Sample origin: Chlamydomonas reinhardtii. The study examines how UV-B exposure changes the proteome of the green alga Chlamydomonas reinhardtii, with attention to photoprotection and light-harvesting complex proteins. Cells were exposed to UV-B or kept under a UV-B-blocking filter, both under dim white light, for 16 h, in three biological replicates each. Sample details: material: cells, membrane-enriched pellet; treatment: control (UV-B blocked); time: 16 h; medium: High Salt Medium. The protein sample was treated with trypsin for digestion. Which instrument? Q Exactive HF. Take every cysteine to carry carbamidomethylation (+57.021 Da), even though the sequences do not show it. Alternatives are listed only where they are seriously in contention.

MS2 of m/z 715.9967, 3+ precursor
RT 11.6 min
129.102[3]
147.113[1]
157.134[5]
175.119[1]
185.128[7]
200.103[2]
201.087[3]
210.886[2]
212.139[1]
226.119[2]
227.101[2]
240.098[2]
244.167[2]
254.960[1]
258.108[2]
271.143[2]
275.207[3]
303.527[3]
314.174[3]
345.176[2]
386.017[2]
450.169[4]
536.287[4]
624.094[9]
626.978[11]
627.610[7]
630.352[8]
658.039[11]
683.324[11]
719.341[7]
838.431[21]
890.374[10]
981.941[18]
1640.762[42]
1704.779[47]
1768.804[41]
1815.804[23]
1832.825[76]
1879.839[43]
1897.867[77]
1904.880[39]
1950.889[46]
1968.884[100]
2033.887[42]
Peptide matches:
1. IAEQSERYQDM(ox)VEEM(ox)KK (confidence 90%)
Elemental formula: C88H144N24O34S2
Calculated monoisotopic mass: 2144.9718 Da
Share of listed intensity explained: 38%
Backbone bonds with an ion: 5 of 16
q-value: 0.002
Source protein: 14-3-3-like protein (erb14, Q7X7A7)
Species: Chlamydomonas reinhardtii
Residues whose order the peaks leave open: I1-A2, S5-M15
What each peak is:
129.102[3] y1-H2O
147.113[1] y1
157.134[5] a2
175.119[1] ?
185.128[7] b2
200.103[2] ?
201.087[3] ?
210.886[2] ?
212.139[1] ?
226.119[2] ?
227.101[2] ?
240.098[2] ?
244.167[2] ?
254.960[1] ?
258.108[2] ?
271.143[2] ?
275.207[3] y2
303.527[3] ?
314.174[3] b3
345.176[2] ?
386.017[2] ?
450.169[4] ?
536.287[4] ?
624.094[9] ?
626.978[11] ?
627.610[7] ?
630.352[8] ?
658.039[11] ?
683.324[11] ?
719.341[7] ?
838.431[21] ?
890.374[10] ?
981.941[18] ?
1640.762[42] y13-CH4SO
1704.779[47] y13
1768.804[41] ?
1815.804[23] y14-NH3
1832.825[76] y14
1879.839[43] ?
1897.867[77] y15-CH4SO
1904.880[39] ?
1950.889[46] ?
1968.884[100] ?
2033.887[42] ?